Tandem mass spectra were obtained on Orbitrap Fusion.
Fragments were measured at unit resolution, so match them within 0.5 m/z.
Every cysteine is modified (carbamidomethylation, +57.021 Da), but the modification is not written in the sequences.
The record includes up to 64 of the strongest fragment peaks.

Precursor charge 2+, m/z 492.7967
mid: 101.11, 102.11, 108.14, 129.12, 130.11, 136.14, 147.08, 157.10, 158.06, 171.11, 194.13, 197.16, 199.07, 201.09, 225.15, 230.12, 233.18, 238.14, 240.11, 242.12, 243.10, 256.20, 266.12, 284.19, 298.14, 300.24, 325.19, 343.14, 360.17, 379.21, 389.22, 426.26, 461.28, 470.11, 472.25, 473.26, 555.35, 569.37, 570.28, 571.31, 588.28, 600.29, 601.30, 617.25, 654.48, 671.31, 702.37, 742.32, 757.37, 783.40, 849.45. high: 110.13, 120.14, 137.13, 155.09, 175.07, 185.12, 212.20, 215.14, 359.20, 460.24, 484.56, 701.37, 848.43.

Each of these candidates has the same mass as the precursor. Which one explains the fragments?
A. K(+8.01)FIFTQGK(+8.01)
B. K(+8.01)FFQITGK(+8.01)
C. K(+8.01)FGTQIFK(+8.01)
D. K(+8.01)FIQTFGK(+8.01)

The peptide is K(+8.01)FIQTFGK(+8.01) (D). Matched fragment ions of the b and y series: 6 for A, 6 for B, 5 for C and 8 for D.

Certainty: 99%
What each peak is: {"y1": 155.09, "y2": 212.20, "y3": 359.20, "y4": 460.24, "y5": 588.28, "y6": 701.37, "y7": 848.43, "b2": 284.19, "y1-H2O": 137.13, "y2-H2O": 194.13, "y5-NH3": 571.31, "b2-H2O": 266.12, "b3-H2O": 379.21, "a2": 256.20, "imm. F": 120.14, "y4 isotope": 461.28, "y6 isotope": 702.37, "y7 isotope": 849.45}